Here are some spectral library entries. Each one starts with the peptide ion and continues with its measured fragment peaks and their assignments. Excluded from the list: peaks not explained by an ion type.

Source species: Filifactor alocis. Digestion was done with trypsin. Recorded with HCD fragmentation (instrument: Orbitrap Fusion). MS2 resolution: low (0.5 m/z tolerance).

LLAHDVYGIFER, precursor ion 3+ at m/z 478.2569
175.08,30% y1
199.12,31% a2
226.23,19% y3++
304.17,20% y2
435.18,10% b4 or b8++
451.18,100% y3
452.26,20% y3 M+1
550.33,39% b5
551.35,13% b5 M+1
564.37,22% y4
568.41,45% y9++
603.95,14% y10++
621.30,96% y5
622.36,25% y5 M+1
649.38,29% b6
650.49,11% b6 M+1
784.35,42% y6
785.34,22% y6 M+1
869.41,18% b8
998.35,30% y8
999.42,10% y8 M+1
Reliability: 0.99

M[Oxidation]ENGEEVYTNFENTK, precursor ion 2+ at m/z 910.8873
249.09,22% a2
259.13,21% b2-H2O
277.11,40% b2
362.21,22% y3
391.10,21% b3
430.05,9% b4-H2O
448.11,12% b4
491.12,15% y4
577.18,28% b5
578.08,10% b5 M+1
638.16,22% y5
706.18,13% b6
752.20,35% y6
753.34,14% y6 M+1
805.31,18% b7
806.42,9% b7 M+1
835.45,13% y7-H2O
853.31,38% y7
854.29,27% y7 M+1
999.41,11% y8-NH3
1016.33,100% y8
1017.37,64% y8 M+1
1115.43,51% y9
1116.46,20% y9 M+1
1227.40,10% y10-NH3
1244.50,54% y10
1245.38,16% y10 M+1
1373.46,11% y11
1374.56,10% y11 M+1
1430.50,32% y12
1431.44,25% y12 M+1
1544.65,17% y13
1545.54,18% a13
Reliability: 0.99

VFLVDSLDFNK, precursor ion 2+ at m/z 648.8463
219.07,90% a2
247.08,100% b2
261.02,35% y2
360.15,47% b3
408.21,14% y3
523.17,20% y4
618.30,9% y5-H2O
636.35,9% y5
723.24,19% y6
724.22,10% y6 M+1
821.48,7% y7-NH3
838.32,80% y7
839.33,18% y7 M+1
937.37,70% y8
938.34,27% y8 M+1
1050.44,84% y9
1051.46,40% y9 M+1
1197.48,8% y10
Reliability: 0.99